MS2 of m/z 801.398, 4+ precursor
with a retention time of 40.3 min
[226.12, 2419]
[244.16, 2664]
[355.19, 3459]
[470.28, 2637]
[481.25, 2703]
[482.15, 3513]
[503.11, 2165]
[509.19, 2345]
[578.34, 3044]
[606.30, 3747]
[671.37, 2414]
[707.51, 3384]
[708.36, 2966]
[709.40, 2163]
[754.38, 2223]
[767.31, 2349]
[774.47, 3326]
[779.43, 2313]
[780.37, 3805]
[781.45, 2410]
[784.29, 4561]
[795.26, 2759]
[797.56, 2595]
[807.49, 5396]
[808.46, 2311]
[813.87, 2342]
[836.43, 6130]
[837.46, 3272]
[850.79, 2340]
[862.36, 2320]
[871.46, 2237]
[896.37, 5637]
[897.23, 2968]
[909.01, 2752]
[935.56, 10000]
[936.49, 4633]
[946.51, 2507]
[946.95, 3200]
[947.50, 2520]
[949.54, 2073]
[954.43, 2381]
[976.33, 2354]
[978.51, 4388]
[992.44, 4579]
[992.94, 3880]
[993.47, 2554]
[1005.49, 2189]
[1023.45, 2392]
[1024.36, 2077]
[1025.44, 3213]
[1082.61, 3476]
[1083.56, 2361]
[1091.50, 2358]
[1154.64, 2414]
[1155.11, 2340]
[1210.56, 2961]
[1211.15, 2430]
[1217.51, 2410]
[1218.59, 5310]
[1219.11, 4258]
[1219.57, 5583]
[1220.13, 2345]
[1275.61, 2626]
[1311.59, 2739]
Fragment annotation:
y4	578.34
y5	707.51
y6	836.43
y7	935.56
y8	1082.61
y9	1219.57
y14(3+)	606.30
y20(2+)	1218.59
y21(2+)	1275.61
y22(3+)	896.37
b3	244.16
b8	767.31
b19(2+)	992.94
b3-18	226.12
y6 13C	837.46
y7 13C	936.49
y8 13C	1083.56
Top hit: ATAGDTHLGGEDFDNRLVNHFVEEFKRK (confidence 90%)
Mods: none | Formula: C140H212N42O45 | Theoretical neutral mass: 3201.5592 Da | Cleavages seen: 11 of 27 | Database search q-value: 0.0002 | Protein match: Heat shock 70 kDa protein 1A (HSPA1A, P0DMV8) | Taxon: Homo sapiens | Observed mass: 3201.563 Da

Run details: The biological material was derived from Homo sapiens. Streptavidin-agarose affinity purification of biotinylated proteins from one 15 cm dish; on-bead tryptic digestion; LC-MS/MS on LTQ Orbitrap with 45 or 60 min gradients; MaxQuant analysis. Experimental condition: strain: HEK293A; material: cells; genotype: co-transfected NTD-RRP1B and CTD-PP1g split TurboID; treatment: biotin labeling; time: 4 h biotin labeling; extract: streptavidin affinity purification, on-bead digestion. Proteolysis: trypsin. The instrument in this experiment was LTQ Orbitrap; ions were fragmented by HCD. Expect fragment mass errors of up to 0.5 m/z.